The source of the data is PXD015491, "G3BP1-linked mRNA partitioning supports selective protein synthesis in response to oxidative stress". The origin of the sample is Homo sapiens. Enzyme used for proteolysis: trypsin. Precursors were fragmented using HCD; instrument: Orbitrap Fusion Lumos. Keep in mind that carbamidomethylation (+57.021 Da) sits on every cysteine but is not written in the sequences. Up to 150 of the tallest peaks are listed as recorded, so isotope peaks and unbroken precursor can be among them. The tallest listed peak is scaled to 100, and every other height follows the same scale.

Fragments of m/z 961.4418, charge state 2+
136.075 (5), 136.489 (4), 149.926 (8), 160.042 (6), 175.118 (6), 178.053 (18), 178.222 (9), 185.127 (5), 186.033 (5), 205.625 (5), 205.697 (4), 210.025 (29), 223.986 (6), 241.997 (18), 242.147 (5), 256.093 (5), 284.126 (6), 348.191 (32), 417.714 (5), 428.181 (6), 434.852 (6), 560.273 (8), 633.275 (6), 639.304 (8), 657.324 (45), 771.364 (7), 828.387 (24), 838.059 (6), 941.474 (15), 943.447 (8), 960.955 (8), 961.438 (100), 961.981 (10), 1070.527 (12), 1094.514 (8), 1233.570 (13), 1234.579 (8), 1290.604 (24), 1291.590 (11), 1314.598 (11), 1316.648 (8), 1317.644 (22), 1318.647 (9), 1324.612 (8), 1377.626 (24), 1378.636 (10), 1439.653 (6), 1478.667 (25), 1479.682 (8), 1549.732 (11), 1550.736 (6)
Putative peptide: VDSAATSGYEIGNPPDYR[Label:13C(6)15N(4)] 99%
PTMs: a heavy SILAC label on R18; Mass error: -2.0 ppm; Bond coverage: 13 of 17; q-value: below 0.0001; Order taken from the database: V1-A4, P15-D16
Peak assignments:
Imm-Y	136.08
y1	185.13
b3-H2O	284.13
y2	348.19
y4	560.27
y5-H2O	639.30
y5	657.32
y6	771.36
y7	828.39
y8	941.47
precursor++	961.44
y9	1070.53
b11	1094.51
y10	1233.57
y10 M+1	1234.58
y11	1290.60
y12	1377.63
y12 M+1	1378.64
y13	1478.67
y13 M+1	1479.68
y14	1549.73
y14 M+1	1550.74